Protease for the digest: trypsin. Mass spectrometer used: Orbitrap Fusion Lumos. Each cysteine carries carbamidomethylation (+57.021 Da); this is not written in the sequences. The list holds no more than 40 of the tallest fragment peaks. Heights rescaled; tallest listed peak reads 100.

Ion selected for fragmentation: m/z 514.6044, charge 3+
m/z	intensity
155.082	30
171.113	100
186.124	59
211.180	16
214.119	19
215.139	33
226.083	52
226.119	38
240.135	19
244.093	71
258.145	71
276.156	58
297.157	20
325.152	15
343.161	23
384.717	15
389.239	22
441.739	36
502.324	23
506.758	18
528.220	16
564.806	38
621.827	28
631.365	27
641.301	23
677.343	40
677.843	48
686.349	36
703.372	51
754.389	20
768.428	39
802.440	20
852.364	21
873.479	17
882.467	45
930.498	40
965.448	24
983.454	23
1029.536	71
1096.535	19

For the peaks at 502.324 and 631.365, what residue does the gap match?
It works out to 129.041, which fits glutamate (E) (residue mass 129.043).

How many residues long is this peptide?
Its length is 13 residues.

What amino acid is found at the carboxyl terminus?
K (lysine).

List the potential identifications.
{"GLENVFNHELIEK": "confident"}

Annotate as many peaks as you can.
y2: 276.156
y3: 389.239
y4: 502.324
y5: 631.365
y6: 768.428
y6^2: 384.717
y7: 882.467
y7^2: 441.739
y8: 1029.536
y9^2: 564.806
y10^2: 621.827
y11^2: 686.349
b2: 171.113
y2-18: 258.145
y8-17^2: 506.758
y11-18^2: 677.343
NV-28 internal: 186.124
NV internal: 214.119
EN-18 internal: 226.083
EN internal: 244.093
ENV-18 internal: 325.152
ENV internal: 343.161
FNHE internal: 528.220
y11-18^2 isotope: 677.843

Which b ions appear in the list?
b2.

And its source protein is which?
Alpha-1,4 glucan phosphorylase (EHI_138380, C4M3I0), residues 547 to 559.

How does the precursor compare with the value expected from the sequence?
The deviation from the calculated m/z of 514.6035 is +1.8 ppm.

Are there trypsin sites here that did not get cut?
It has none.